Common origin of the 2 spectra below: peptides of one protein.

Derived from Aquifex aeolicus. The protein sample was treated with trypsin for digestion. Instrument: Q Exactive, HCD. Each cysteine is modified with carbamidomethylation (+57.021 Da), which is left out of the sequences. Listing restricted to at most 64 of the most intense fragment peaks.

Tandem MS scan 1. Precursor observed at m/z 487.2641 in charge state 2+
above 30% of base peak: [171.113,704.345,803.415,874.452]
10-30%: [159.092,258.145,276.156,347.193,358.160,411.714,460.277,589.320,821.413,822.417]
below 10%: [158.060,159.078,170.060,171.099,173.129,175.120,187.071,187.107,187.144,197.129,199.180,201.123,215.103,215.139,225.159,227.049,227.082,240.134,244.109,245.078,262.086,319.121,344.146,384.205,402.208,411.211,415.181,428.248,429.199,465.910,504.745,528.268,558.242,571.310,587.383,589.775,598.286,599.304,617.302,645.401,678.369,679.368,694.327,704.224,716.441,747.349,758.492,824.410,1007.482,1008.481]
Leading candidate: VAVDELAEK
Estimated probability: 0.99
Annotated peaks: {"171.11": "b2", "187.11": "VD-CO internal", "215.10": "VD internal", "245.08": "DE internal", "258.15": "y2-H2O", "276.16": "y2", "344.15": "VDE internal", "347.19": "y3", "358.16": "DEL internal", "402.21": "y7(2+)", "415.18": "AVDE internal", "429.20": "DELA internal", "460.28": "y4", "571.31": "y5-H2O", "589.32": "y5", "704.35": "y6", "803.42": "y7", "874.45": "y8"}

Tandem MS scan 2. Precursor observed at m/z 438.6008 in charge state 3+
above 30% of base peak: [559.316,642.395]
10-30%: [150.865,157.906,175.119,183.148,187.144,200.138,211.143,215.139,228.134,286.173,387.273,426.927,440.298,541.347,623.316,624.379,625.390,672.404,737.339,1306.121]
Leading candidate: RIGITTIGDLVR
Estimated probability: 0.99
Annotated peaks: {"175.12": "y1", "187.14": "IT-CO internal", "215.14": "IT internal", "387.27": "y3", "440.30": "b4", "541.35": "b5", "559.32": "y5", "624.38": "b6-H2O", "642.40": "b6", "672.40": "y6"}

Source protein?
DNA-directed RNA polymerase subunit alpha (rpoA, O66483).

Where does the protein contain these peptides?
VAVDELAEK (239-247), RIGITTIGDLVR (267-278).

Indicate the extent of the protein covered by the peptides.
Covered: 21 of 317 residues = 7%.